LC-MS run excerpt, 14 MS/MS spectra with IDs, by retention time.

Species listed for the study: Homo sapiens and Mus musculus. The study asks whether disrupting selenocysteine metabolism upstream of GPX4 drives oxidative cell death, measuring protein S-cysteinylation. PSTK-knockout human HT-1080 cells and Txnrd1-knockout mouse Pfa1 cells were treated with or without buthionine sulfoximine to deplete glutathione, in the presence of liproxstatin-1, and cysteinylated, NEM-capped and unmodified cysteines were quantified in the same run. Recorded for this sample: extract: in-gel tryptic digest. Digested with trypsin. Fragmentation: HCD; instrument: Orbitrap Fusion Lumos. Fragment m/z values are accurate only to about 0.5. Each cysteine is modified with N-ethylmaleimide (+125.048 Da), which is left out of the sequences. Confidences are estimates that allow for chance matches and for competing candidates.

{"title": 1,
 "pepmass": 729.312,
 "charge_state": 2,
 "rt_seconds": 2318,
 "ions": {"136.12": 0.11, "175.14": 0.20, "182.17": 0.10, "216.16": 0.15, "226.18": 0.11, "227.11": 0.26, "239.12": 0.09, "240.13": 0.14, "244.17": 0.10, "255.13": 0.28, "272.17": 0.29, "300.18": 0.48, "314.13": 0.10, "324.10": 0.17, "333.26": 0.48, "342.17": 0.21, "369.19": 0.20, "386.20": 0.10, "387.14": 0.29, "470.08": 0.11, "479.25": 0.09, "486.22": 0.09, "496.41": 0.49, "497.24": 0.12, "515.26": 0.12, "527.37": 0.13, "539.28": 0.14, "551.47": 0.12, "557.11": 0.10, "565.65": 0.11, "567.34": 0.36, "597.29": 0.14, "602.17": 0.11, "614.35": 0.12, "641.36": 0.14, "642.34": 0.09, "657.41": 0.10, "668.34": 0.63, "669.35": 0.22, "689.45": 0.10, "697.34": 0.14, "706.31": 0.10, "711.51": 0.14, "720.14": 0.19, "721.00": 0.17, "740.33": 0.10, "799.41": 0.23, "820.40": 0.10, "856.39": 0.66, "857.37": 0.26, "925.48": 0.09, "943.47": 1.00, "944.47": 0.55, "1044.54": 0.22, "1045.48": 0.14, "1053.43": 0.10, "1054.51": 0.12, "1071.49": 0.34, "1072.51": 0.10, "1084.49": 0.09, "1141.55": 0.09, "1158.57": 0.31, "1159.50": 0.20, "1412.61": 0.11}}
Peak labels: 136.12 imm. Y | 175.14 y1 | 272.17 a2 | 300.18 b2 | 333.26 y3 | 369.19 b3-H2O | 387.14 b3 | 479.25 y4-NH3 | 496.41 y4 | 515.26 b4 | 567.34 y5 | 602.17 b5 | 641.36 b6-H2O | 668.34 y6 | 669.35 y6 isotope | 799.41 y7 | 856.39 y8 | 857.37 y8 isotope | 925.48 y9-H2O | 943.47 y9 | 944.47 y9 isotope | 1054.51 y10-NH3 | 1071.49 y10 | 1072.51 y10 isotope | 1141.55 y11-NH3 | 1158.57 y11 | 1159.50 y11 isotope
Best hit: CASQSGMTAYGTR (confidence 0.99)
Mods: only the fixed ones

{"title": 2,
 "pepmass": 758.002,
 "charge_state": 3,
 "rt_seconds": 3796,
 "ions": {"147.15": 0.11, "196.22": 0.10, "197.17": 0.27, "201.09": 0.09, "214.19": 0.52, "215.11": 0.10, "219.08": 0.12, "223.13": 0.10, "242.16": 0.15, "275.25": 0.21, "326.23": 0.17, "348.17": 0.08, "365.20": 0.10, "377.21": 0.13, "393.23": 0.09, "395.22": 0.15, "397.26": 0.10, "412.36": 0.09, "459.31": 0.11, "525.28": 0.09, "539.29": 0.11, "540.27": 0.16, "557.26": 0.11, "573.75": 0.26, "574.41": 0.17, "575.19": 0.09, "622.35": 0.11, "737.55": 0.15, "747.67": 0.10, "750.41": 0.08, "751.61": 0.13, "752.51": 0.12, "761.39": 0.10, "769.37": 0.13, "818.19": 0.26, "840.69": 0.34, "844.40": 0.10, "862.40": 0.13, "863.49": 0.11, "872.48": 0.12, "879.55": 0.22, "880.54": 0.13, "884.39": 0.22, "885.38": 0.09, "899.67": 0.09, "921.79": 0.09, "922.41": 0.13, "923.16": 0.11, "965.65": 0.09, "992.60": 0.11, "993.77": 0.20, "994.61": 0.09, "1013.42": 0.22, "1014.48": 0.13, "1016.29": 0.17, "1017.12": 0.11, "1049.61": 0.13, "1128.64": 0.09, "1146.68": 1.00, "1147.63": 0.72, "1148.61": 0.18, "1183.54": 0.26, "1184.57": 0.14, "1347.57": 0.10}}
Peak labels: 147.15 y1 | 393.23 b4-NH3 | 397.26 y3 | 539.29 b5-H2O | 540.27 b5-NH3 | 557.26 b5 | 573.75 b11²⁺ | 769.37 y6 | 884.39 y7 | 885.38 y7 isotope | 1013.42 y8 | 1014.48 y8 isotope | 1146.68 b11 | 1147.63 b11 isotope | 1183.54 y10 | 1184.57 y10 isotope
Best hit: QPAIM(ox)PGQSYGLEDGSCSYK (confidence 0.90)
Mods: oxidation on M5

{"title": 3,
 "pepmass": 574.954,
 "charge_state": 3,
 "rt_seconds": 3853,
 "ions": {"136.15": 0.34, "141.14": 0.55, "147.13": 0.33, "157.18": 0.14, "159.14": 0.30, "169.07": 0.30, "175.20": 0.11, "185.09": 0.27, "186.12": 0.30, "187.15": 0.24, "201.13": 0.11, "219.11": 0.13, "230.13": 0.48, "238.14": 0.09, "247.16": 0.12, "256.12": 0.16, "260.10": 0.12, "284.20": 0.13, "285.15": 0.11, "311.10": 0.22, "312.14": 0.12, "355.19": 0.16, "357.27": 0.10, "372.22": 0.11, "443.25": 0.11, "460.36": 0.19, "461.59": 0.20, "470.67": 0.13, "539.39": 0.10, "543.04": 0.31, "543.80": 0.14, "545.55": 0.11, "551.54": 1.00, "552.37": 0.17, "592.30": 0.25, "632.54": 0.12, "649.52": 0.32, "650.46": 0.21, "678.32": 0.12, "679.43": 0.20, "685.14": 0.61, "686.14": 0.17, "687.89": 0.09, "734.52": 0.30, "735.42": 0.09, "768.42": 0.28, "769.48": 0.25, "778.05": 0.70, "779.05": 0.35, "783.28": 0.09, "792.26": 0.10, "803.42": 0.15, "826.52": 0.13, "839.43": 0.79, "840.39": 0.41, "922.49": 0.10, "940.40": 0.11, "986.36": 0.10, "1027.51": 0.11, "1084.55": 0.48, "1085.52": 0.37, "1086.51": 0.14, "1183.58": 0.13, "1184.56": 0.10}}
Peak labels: 141.14 a2 | 147.13 y1 | 169.07 b2 | 238.14 b3-H2O | 256.12 b3 | 260.10 y2 | 355.19 b4 | 443.25 y4-NH3 | 460.36 y4 | 543.04 y9²⁺ | 551.54 y15³⁺ | 592.30 y10²⁺ | 632.54 b12²⁺ | 649.52 y11²⁺ | 678.32 b8-H2O | 685.14 y12²⁺ | 734.52 y13²⁺ | 778.05 y14²⁺ | 783.28 b9 | 803.42 y6 | 826.52 y15²⁺ | 922.49 y7-H2O | 940.40 y7 | 1027.51 y8 | 1084.55 y9 | 1085.52 y9 isotope | 1183.58 y10 | 1184.56 y10 isotope
Best hit: APSVANVGSHCDLSLK (confidence 0.99)
Mods: only the fixed ones
Species: Homo sapiens

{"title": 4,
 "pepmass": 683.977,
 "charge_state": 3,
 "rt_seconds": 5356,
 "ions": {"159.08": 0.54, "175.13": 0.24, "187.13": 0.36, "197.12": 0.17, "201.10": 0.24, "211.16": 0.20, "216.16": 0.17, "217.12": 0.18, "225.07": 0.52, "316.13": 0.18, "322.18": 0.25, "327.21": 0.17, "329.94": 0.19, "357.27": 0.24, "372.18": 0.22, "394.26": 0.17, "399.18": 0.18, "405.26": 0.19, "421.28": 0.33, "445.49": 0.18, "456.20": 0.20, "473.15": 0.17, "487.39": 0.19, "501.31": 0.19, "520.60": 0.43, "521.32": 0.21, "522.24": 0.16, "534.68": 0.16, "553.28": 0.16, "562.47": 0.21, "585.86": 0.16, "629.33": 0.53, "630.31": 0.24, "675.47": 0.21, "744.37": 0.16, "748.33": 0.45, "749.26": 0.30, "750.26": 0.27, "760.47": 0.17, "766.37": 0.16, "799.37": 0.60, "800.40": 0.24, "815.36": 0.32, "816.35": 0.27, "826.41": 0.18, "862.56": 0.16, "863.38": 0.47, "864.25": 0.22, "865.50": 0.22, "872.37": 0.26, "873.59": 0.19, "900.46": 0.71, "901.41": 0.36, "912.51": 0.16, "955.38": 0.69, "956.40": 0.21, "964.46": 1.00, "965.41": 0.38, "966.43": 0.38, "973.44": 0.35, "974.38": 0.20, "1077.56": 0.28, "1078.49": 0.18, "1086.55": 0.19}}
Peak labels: 159.08 imm. W | 175.13 y1 | 197.12 a2 | 211.16 y3²⁺ | 225.07 b2 | 322.18 y2 | 372.18 b3 | 421.28 y3 | 487.39 b8²⁺ | 501.31 b4 | 629.33 b5 | 630.31 b5 isotope | 748.33 y5 | 815.36 b6 or b13²⁺ | 863.38 y6 | 864.25 y6 isotope | 872.37 b7 | 964.46 y7 | 965.41 y7 isotope | 973.44 b8 | 974.38 b8 isotope | 1077.56 y8 | 1078.49 y8 isotope | 1086.55 b9
Best hit: SHFEQWGTLTDCVVM(ox)R (confidence 0.99)
Mods: oxidation on M15

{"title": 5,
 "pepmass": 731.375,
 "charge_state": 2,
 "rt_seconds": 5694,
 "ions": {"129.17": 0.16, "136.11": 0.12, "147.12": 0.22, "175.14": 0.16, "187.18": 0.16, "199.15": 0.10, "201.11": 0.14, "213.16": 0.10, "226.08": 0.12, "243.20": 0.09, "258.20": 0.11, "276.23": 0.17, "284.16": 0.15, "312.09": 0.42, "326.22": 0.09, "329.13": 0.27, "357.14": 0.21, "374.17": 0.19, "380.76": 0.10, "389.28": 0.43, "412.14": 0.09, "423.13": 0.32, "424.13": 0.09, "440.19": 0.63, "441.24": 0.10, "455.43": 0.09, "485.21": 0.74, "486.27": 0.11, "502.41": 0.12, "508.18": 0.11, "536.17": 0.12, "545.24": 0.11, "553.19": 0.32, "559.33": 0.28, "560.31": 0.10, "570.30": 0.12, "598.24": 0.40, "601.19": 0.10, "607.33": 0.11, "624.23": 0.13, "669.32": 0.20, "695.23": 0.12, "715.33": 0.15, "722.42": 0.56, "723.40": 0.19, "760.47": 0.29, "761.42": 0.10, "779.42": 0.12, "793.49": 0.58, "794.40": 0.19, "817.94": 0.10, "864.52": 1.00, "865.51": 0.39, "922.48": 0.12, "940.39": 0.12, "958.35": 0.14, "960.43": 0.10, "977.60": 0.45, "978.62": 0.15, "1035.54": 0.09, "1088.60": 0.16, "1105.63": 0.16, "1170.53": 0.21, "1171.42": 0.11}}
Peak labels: 129.17 y1-H2O | 136.11 imm. Y | 147.12 y1 | 201.11 a1 | 258.20 y2-H2O | 276.23 y2 | 329.13 a2 | 357.14 b2 | 389.28 y3 | 485.21 b3 | 486.27 b3 isotope | 502.41 y4 | 553.19 y10²⁺ | 559.33 y5 | 560.31 y5 isotope | 570.30 a4 | 598.24 b4 | 669.32 b5 | 793.49 y7 | 794.40 y7 isotope | 864.52 y8 | 865.51 y8 isotope | 960.43 b8 | 977.60 y9 | 978.62 y9 isotope | 1088.60 y10-NH3 | 1105.63 y10
Best hit: CQQLAAYGILEK (confidence 0.99)
Mods: only the fixed ones

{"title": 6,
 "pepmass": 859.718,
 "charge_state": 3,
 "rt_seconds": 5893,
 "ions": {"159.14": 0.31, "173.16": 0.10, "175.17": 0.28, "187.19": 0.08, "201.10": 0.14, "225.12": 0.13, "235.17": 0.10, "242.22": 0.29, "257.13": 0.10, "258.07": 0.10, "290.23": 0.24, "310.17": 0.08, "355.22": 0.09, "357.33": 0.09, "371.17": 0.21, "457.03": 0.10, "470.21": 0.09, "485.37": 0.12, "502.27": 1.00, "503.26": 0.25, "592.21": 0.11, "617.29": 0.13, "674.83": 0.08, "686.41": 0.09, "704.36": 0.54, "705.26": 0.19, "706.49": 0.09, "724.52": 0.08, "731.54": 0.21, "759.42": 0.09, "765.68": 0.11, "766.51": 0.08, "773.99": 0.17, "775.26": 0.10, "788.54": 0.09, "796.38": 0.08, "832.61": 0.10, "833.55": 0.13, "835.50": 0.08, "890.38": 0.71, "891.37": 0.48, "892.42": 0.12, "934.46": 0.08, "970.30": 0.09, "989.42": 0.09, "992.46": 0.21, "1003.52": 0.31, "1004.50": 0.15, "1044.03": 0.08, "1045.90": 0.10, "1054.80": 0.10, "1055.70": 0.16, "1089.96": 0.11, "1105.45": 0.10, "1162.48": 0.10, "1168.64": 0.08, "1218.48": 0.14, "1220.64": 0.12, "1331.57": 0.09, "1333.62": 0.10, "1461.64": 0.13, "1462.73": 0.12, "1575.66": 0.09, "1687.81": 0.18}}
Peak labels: 159.14 imm. W | 175.17 y1 | 225.12 b2-NH3 | 242.22 b2 | 290.23 y2 | 371.17 b3 | 470.21 b4 | 502.27 y4 | 503.26 y4 isotope | 617.29 y5 | 686.41 b6-H2O or y6-H2O | 704.36 y6 | 705.26 y6 isotope | 731.54 b12²⁺ | 833.55 b7 | 835.50 b14-H2O²⁺ or y13-H2O²⁺ | 890.38 y7 | 891.37 y7 isotope | 1003.52 y8 | 1004.50 y8 isotope | 1054.80 y17²⁺ | 1168.64 y19²⁺ | 1461.64 b12 | 1462.73 b12 isotope | 1687.81 b14 or y13
Best hit: LQEVPHEGPMCDLLWSDPDDR (confidence 0.99)
Mods: only the fixed ones

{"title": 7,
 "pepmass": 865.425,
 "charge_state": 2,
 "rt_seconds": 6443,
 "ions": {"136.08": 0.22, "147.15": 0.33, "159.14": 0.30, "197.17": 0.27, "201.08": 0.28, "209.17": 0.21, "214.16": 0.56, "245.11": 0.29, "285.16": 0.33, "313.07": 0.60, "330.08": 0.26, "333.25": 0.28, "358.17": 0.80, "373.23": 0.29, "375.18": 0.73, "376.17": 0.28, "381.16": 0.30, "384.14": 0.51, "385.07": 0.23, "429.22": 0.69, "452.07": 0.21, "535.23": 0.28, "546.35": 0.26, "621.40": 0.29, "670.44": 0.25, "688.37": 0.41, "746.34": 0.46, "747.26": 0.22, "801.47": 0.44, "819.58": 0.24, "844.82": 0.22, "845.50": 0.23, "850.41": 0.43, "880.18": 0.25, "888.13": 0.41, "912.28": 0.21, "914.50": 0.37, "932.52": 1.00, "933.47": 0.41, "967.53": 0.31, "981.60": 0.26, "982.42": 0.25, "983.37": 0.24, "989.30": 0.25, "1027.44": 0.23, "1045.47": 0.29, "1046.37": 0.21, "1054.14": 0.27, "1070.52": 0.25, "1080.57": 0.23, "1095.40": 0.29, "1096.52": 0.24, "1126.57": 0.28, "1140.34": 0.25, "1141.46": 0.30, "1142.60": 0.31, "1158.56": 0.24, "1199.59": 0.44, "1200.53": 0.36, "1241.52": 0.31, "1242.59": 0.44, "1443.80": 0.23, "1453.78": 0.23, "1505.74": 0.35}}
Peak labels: 245.11 y2-NH3 | 333.25 y3 | 384.14 b5-H2O | 429.22 y4-NH3 | 670.44 y6-H2O | 688.37 y6 | 801.47 y7 | 914.50 y8 | 1142.60 y9 | 1199.59 y10 | 1200.53 y10 isotope | 1443.80 y12
Best hit: GAGTDEGCLIEILASR (confidence 0.90)
Mods: only the fixed ones

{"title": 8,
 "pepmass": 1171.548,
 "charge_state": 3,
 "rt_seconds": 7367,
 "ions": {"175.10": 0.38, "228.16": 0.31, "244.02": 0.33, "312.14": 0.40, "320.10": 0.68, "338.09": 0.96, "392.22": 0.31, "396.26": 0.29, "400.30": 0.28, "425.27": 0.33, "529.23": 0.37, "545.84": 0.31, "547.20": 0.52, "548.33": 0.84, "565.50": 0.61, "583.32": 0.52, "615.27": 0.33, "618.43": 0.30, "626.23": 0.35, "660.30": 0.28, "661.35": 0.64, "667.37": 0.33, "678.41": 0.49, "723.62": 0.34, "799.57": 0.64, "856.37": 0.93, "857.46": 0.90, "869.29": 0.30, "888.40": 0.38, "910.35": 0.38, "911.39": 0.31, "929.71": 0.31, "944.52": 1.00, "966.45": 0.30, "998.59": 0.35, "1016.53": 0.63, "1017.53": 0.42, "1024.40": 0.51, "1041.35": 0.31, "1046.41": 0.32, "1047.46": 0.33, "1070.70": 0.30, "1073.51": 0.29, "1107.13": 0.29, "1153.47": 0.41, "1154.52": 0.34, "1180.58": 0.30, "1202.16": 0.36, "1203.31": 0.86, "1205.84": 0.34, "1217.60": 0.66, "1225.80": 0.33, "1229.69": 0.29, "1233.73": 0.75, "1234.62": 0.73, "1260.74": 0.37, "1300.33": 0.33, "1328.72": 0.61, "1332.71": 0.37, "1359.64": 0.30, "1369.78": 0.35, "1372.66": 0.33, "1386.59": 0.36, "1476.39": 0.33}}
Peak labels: 175.10 y1 or b2 | 312.14 y2 | 320.10 b3-H2O | 338.09 b3 | 400.30 y7²⁺ | 425.27 y3 | 547.20 b5-H2O | 583.32 y5 | 660.30 b6-H2O | 678.41 b6 | 856.37 y8 | 1070.70 y10 | 1205.84 y21²⁺ | 1217.60 y11 | 1332.71 y12
Best hit: SSYLNIVGLVGSIDNDFCGTDM(ox)TIGTDSALHR (confidence 0.90)
Mods: oxidation on M22

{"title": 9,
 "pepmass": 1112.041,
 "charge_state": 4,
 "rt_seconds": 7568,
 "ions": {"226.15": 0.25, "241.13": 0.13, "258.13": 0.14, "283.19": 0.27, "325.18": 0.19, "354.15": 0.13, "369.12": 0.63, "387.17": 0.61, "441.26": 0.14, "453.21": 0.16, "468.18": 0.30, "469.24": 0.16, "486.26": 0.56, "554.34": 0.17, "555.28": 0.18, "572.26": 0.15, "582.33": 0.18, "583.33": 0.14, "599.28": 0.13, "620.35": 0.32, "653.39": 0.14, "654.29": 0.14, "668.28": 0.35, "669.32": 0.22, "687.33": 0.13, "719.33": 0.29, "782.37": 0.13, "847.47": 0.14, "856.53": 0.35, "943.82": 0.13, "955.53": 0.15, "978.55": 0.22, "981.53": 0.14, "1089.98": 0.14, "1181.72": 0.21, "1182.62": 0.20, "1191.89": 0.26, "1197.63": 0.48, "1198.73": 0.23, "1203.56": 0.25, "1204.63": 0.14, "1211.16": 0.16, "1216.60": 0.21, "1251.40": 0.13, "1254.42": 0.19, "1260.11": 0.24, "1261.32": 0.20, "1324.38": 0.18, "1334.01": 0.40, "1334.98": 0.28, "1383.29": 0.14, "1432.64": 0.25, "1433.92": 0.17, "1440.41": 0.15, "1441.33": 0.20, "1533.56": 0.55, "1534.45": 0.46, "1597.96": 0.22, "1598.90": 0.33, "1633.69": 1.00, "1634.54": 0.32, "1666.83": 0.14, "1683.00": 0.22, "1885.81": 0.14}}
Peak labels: 241.13 b2-H2O | 369.12 b3-H2O | 387.17 b3 | 468.18 b4-H2O | 486.26 b4 | 582.33 b5-NH3 | 599.28 b5 | 620.35 y6 | 668.28 b6-H2O | 719.33 y7 | 782.37 b7-NH3 | 856.53 y8 or b8 | 955.53 y9 | 1197.63 y32³⁺ | 1203.56 y11 | 1204.63 y11 isotope | 1260.11 y22²⁺ | 1334.01 y23²⁺ | 1383.29 y24²⁺ | 1432.64 y13 | 1433.92 b26²⁺ or b39³⁺ | 1440.41 y25²⁺ | 1533.56 y27²⁺ | 1597.96 y28²⁺ | 1633.69 y29²⁺ | 1666.83 y15 | 1683.00 y30²⁺
Best hit: EEQVISLGPQVAEGENVFGVCHIFASFNDTFVHVTDLSGK (confidence 0.99)
Mods: only the fixed ones

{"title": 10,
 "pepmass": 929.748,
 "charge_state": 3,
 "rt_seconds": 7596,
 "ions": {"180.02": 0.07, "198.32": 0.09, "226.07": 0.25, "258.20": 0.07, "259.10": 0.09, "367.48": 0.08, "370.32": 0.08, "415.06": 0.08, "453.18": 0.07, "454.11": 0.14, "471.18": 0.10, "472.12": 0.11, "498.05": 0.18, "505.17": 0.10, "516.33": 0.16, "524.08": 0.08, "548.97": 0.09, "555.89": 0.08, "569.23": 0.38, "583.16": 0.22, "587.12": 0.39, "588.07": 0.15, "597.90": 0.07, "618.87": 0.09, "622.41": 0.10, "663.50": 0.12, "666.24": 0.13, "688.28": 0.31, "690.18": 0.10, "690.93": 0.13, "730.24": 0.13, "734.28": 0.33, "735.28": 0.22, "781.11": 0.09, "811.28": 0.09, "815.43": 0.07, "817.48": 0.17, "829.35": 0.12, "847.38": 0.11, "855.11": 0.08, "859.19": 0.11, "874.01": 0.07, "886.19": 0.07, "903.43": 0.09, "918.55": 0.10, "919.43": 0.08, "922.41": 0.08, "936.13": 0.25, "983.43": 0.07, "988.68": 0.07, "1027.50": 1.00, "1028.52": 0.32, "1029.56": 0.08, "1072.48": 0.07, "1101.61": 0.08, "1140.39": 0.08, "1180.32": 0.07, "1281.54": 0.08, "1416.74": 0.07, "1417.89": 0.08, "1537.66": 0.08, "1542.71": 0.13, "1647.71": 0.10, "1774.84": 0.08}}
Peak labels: 258.20 a2 | 415.06 b3 | 569.23 b5-H2O | 587.12 b5 | 588.07 b5 isotope | 688.28 y4 | 734.28 b6 | 815.43 b13-H2O²⁺ | 817.48 y5 | 829.35 b7-H2O | 847.38 b7 | 918.55 b8 | 919.43 b8 isotope | 1027.50 y7 | 1028.52 y7 isotope | 1416.74 y10 | 1647.71 b13
Best hit: CGETAFIAPQCEM(ox)IPIEWVCR (confidence 0.99)
Mods: oxidation on M13

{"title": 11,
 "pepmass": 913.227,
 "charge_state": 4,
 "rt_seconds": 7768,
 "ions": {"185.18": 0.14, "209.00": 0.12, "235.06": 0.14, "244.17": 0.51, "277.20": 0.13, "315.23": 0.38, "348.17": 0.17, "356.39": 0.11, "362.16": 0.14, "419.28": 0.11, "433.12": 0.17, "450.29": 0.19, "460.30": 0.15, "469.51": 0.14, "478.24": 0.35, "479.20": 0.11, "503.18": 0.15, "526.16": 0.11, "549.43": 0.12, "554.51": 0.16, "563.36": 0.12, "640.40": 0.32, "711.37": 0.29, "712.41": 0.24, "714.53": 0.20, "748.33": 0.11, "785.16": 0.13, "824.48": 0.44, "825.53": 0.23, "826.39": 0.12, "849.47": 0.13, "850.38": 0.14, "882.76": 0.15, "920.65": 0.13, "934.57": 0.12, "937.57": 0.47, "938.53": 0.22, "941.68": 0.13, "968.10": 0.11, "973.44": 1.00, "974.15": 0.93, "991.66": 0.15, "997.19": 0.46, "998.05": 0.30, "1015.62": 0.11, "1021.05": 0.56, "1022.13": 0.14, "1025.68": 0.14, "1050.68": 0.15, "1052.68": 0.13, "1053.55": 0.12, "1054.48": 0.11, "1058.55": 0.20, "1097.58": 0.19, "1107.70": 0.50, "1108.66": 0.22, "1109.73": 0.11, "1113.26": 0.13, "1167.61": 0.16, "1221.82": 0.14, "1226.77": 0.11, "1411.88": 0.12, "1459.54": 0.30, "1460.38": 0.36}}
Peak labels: 244.17 b3 | 315.23 b4 | 356.39 y6²⁺ | 450.29 a5 | 460.30 b5-H2O or y8-H2O²⁺ | 469.51 y8²⁺ | 478.24 b5 | 479.20 b5 isotope | 503.18 y4 | 554.51 y10²⁺ | 563.36 a6 | 640.40 y5 | 711.37 y6 | 824.48 y7 | 825.53 y7 isotope | 882.76 y15²⁺ | 937.57 y8 | 938.53 y8 isotope | 973.44 y27³⁺ | 997.19 y28³⁺ | 1050.68 y9 | 1058.55 y30³⁺ | 1107.70 y10 | 1108.66 y10 isotope | 1459.54 y27²⁺
Best hit: SGVAYIAAPSGSAADKVVIEACDELGIILAHTNLR (confidence 0.90)
Mods: only the fixed ones
Species: Homo sapiens

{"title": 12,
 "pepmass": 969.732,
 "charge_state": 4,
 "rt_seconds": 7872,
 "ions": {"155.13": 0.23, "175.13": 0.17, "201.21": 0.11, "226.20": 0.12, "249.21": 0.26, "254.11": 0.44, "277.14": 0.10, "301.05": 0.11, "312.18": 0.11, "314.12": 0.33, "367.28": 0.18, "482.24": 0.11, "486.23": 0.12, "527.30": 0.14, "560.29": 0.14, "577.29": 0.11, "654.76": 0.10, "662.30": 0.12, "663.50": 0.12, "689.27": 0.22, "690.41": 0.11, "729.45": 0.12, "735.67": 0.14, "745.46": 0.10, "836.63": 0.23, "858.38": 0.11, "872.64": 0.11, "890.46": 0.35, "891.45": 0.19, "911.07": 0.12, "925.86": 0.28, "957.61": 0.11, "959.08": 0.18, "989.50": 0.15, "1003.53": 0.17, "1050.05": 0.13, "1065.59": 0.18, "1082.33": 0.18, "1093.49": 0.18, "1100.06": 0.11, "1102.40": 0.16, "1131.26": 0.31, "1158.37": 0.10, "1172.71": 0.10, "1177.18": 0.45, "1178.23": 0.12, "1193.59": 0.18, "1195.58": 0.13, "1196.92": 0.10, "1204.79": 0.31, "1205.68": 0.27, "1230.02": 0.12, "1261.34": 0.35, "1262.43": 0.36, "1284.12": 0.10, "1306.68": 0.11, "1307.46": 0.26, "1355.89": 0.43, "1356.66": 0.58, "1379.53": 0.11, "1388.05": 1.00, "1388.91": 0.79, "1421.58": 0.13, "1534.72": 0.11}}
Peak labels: 175.13 y1 | 249.21 a2 | 277.14 b2 | 312.18 y2 | 560.29 b5-NH3 | 577.29 b5 | 689.27 y5 | 836.63 y6 | 858.38 b16²⁺ | 890.46 b8 | 891.45 b8 isotope | 925.86 y22³⁺ | 1003.53 b9 | 1131.26 y17²⁺ | 1193.59 y8 | 1204.79 y18²⁺ | 1261.34 y19²⁺ | 1306.68 y9 | 1355.89 b13 | 1388.05 y22²⁺ | 1421.58 y10 | 1534.72 y11
Best hit: YIDQGIAELVPGVLFVDEVHM(ox)LDIECFTYLHR (confidence 0.99)
Mods: oxidation on M21
Species: Homo sapiens

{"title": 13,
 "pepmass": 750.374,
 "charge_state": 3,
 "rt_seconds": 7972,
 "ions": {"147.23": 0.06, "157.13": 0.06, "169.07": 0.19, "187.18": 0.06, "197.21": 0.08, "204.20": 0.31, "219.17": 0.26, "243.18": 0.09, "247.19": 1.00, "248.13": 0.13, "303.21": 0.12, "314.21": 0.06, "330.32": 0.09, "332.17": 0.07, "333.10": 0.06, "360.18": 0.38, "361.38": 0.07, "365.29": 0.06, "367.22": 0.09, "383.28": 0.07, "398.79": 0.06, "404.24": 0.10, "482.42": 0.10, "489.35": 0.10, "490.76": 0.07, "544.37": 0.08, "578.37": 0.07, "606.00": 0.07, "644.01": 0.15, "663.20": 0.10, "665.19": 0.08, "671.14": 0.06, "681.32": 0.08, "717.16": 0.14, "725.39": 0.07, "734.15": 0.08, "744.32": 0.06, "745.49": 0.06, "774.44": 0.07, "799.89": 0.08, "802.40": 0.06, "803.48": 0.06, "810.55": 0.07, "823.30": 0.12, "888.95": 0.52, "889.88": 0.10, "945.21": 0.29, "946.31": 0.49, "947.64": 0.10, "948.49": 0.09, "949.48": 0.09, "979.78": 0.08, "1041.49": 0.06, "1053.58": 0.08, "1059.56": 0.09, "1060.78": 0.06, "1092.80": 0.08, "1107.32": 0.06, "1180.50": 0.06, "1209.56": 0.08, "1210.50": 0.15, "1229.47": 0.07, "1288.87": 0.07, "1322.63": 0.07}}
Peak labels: 147.23 y1 | 187.18 y2-NH3 | 204.20 y2 | 360.18 y3 | 823.30 b7 | 945.21 y15²⁺ | 947.64 y7
Best hit: NVM(ox)VEPHRHEGVFICRGK (confidence 0.90)
Mods: oxidation on M3

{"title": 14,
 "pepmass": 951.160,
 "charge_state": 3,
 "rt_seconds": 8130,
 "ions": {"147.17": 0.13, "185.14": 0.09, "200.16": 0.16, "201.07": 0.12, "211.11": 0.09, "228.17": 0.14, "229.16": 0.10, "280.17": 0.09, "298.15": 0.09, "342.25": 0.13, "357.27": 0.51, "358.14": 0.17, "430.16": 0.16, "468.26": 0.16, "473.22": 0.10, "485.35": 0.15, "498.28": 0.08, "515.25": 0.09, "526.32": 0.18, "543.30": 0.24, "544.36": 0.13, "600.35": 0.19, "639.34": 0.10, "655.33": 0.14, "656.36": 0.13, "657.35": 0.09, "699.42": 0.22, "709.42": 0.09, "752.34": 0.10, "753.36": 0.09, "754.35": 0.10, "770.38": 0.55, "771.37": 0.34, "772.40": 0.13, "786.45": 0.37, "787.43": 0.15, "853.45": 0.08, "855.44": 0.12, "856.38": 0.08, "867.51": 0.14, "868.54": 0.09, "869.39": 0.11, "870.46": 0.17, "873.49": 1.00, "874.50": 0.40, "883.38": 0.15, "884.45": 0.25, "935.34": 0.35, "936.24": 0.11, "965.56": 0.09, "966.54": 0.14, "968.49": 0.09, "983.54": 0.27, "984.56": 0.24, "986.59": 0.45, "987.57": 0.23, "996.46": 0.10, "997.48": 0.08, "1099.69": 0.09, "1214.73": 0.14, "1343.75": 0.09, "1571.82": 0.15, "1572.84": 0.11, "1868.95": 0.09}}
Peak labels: 147.17 y1 | 200.16 a2 | 211.11 b2-NH3 | 228.17 b2 | 298.15 b3-NH3 | 357.27 y3 | 358.14 y3 isotope | 430.16 b4 | 468.26 y4-NH3 | 485.35 y4 | 515.25 a5 | 526.32 b5-NH3 | 543.30 b5 | 600.35 y5 | 639.34 b6-NH3 | 699.42 y6 | 754.35 b7-NH3 | 786.45 y7 | 787.43 y7 isotope | 855.44 y8-H2O | 856.38 y8-H2O isotope | 867.51 b8-NH3 | 868.54 b8-NH3 isotope | 873.49 y8 | 874.50 y8 isotope | 884.45 b8 | 935.34 y16²⁺ | 965.56 b9-H2O | 966.54 b9-NH3 | 968.49 y9-H2O | 983.54 b9 | 986.59 y9 | 987.57 y9 isotope | 1099.69 y10 | 1214.73 y11 | 1343.75 y12 | 1571.82 y13 | 1572.84 y13 isotope | 1868.95 y16
Best hit: NLSDLIDLVPSLCEDLLSSVDQPLK (confidence 0.99)
Mods: only the fixed ones